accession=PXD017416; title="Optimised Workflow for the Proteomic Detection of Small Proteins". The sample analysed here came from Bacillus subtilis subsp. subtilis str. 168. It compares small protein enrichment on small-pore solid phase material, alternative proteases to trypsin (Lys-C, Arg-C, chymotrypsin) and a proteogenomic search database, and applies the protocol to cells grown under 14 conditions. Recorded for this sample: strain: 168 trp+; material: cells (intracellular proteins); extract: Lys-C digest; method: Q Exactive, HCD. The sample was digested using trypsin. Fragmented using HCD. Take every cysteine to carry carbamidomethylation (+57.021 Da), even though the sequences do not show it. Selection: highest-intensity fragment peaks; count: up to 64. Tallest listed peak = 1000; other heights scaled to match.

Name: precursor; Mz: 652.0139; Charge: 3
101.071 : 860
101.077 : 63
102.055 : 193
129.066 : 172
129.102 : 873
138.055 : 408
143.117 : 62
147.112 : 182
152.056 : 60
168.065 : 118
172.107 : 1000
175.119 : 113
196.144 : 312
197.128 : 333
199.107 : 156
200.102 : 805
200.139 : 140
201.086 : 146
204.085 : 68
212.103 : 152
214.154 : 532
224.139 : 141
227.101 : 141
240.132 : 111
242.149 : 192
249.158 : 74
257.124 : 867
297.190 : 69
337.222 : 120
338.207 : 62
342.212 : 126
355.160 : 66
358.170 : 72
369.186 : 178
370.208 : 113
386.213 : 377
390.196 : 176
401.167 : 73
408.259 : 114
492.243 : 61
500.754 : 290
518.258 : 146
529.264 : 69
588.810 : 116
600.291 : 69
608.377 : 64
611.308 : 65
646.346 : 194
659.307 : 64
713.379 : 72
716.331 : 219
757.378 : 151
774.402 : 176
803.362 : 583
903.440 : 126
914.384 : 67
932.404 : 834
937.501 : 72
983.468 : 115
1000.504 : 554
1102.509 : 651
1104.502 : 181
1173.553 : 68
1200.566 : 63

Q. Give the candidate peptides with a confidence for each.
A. QILAKAEAEPEQKQNEK
Assignment confidence: confident, 99%

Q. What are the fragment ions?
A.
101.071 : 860 [a1]
101.077 : 63 [?]
102.055 : 193 [imm E]
129.066 : 172 [?]
129.102 : 873 [y1-H2O]
138.055 : 408 [?]
143.117 : 62 [?]
147.112 : 182 [y1]
152.056 : 60 [?]
168.065 : 118 [?]
172.107 : 1000 [?]
175.119 : 113 [?]
196.144 : 312 [?]
197.128 : 333 [?]
199.107 : 156 [?]
200.102 : 805 [?]
200.139 : 140 [?]
201.086 : 146 [?]
204.085 : 68 [?]
212.103 : 152 [?]
214.154 : 532 [a2]
224.139 : 141 [b2-H2O]
227.101 : 141 [?]
240.132 : 111 [?]
242.149 : 192 [b2]
249.158 : 74 [?]
257.124 : 867 [?]
297.190 : 69 [?]
337.222 : 120 [b3-H2O]
338.207 : 62 [b3-NH3]
342.212 : 126 [?]
355.160 : 66 [int. PEQ]
358.170 : 72 [?]
369.186 : 178 [?]
370.208 : 113 [?]
386.213 : 377 [?]
390.196 : 176 [y3]
401.167 : 73 [int. AEAE]
408.259 : 114 [b4-H2O]
492.243 : 61 [y8-NH3++]
500.754 : 290 [y8++]
518.258 : 146 [y4]
529.264 : 69 [?]
588.810 : 116 [?]
600.291 : 69 [?]
608.377 : 64 [b6-NH3]
611.308 : 65 [int. PEQKQ]
646.346 : 194 [y5]
659.307 : 64 [?]
713.379 : 72 [?]
716.331 : 219 [?]
757.378 : 151 [y6-NH3]
774.402 : 176 [y6]
803.362 : 583 [?]
903.440 : 126 [y7]
914.384 : 67 [?]
932.404 : 834 [?]
937.501 : 72 [b9-NH3]
983.468 : 115 [y8-NH3]
1000.504 : 554 [y8]
1102.509 : 651 [?]
1104.502 : 181 [?]
1173.553 : 68 [?]
1200.566 : 63 [y10]

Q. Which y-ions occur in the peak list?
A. y1, y3, y4, y5, y6, y7, y8 and y10.